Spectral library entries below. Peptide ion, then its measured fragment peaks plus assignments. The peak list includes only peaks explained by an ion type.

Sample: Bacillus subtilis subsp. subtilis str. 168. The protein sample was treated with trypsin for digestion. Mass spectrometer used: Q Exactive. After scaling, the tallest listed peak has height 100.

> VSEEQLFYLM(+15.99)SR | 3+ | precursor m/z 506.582
120.0812:100 immonium F
136.0759:62 immonium Y
159.1140:4 a2
258.1083:5 internal-EQ
262.1515:4 y2
409.1880:8 y3
445.1899:4 b4
458.2702:11 y4-CH4SO
522.2684:14 y4
621.3362:25 y5-CH4SO
685.3364:28 y5
832.4017:5 y6
Est. probability: 99%

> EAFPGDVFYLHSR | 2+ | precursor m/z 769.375
120.0810:96 immonium F
155.0814:17 internal-PG
173.0921:22 a2
175.1192:7 y1
183.0765:18 b2-H2O
201.0872:55 b2
245.1277:2 y2-NH3
262.1509:14 y2
270.1086:46 internal-PGD
348.1545:4 b3
369.1762:17 internal-PGDV
399.2100:15 y3
417.1767:3 internal-FPGD
512.2968:17 y4
516.2452:4 internal-PGDVF
675.3612:17 y5
822.4251:36 y6
921.4975:23 y7
1036.5212:5 y8
1093.5374:25 y9
1190.5918:100 y10
Est. probability: 99%